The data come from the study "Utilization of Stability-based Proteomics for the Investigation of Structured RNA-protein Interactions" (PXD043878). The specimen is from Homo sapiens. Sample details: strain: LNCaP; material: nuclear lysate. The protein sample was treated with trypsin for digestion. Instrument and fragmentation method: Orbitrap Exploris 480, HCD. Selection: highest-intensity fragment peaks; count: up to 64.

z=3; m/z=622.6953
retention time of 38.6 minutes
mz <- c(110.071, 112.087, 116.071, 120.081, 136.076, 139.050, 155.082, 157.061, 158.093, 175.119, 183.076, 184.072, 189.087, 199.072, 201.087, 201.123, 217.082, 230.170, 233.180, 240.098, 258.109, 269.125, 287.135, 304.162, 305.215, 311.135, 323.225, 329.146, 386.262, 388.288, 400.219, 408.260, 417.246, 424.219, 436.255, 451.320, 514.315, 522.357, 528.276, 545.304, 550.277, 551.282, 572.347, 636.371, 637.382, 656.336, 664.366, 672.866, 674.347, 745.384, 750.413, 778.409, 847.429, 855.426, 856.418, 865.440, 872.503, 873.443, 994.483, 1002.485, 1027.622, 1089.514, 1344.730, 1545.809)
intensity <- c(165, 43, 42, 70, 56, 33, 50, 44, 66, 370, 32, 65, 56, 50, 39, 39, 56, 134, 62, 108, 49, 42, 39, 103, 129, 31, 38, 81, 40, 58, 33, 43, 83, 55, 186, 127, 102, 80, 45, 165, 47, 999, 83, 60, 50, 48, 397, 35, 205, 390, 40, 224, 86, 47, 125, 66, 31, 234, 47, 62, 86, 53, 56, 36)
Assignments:
mz,ion
112.087,imm. R-NH3
305.215,intact tag
451.320,y1
514.315,b6(2+)
522.357,y2
572.347,b2-NH3
637.382,y3
672.866,b9(2+)
750.413,y4-H2O
1027.622,b6
1344.730,b9
Best candidate: (tmtpro)-RQPILDAMDAK(tmtpro)
Confidence: strong
Molecular formula: C69[13C]14H142N18[15N]4O23S
Error: -2.6 ppm
Matched intensity: 13%
Backbone bonds with an ion: 4 of 10
From protein: Serine/threonine-protein kinase 3 (STK3, Q13188)
Location: 474-484
Species: Homo sapiens
Measured neutral mass: 1865.064 Da
Order not fixed by the main ion series: R1-D6, A7-M8